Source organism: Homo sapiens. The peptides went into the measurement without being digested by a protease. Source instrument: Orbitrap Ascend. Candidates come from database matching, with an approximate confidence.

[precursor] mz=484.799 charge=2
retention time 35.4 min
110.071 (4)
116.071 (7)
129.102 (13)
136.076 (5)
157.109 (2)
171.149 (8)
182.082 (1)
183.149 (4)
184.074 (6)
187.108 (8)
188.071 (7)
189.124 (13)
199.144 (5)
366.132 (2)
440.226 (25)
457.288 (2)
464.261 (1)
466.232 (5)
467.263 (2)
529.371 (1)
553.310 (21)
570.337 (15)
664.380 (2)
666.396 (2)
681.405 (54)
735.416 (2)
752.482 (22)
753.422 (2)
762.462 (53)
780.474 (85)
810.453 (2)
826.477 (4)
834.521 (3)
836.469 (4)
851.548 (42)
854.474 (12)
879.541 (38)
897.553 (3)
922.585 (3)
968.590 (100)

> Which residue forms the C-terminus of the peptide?
A (alanine).

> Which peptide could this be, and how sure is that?
- RPADIKVVA, 99%

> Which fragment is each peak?
171.149 -> VV-CO internal, 189.124 -> y2, 199.144 -> VV internal, 440.226 -> b4, 529.371 -> y5, 553.310 -> b5, 664.380 -> b6-NH3, 681.405 -> b6, 752.482 -> a7, 762.462 -> b7-H2O, 780.474 -> b7, 851.548 -> a8, 879.541 -> b8, 968.590 -> precursor

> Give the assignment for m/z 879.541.
Assignment for m/z 879.541: b8, i.e. the first 8 residues (RPADIKVV), charge 1+.

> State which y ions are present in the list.
y2 and y5.

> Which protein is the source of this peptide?
Phospholipase B1, membrane-associated (PLB1, Q6P1J6), residues 1090 to 1098.